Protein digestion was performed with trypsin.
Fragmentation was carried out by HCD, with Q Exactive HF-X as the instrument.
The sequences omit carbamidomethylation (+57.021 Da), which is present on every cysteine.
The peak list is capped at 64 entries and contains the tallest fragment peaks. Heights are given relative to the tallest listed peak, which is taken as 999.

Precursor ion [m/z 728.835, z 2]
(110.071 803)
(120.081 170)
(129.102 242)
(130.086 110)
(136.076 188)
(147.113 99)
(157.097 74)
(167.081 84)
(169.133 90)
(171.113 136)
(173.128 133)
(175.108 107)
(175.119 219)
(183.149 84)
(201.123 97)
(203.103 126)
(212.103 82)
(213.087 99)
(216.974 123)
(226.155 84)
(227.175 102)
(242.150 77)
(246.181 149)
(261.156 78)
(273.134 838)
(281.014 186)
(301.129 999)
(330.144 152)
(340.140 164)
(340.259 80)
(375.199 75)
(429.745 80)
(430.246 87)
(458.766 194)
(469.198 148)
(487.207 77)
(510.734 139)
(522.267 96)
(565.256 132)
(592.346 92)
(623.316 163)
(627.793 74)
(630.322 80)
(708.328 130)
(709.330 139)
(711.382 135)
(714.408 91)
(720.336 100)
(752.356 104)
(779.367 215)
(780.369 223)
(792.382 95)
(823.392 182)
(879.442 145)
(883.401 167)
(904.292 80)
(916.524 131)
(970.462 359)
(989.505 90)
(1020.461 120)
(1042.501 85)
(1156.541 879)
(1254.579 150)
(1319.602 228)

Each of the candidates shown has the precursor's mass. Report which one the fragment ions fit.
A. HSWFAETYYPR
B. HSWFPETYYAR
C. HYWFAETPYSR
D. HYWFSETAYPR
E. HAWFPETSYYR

C. Counting the matched b and y ions gives 2 for A, 2 for B, 10 for C, 7 for D and 2 for E.

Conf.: 0.99
Peak labels:
  110.07 immonium H
  120.08 immonium F
  136.08 immonium Y
  175.12 y1
  273.13 a2
  301.13 b2
  469.20 b3-H2O
  487.21 b3
  522.27 y4
  623.32 y5
  752.36 y6
  823.39 y7
  970.46 y8
  1156.54 y9
  1319.60 y10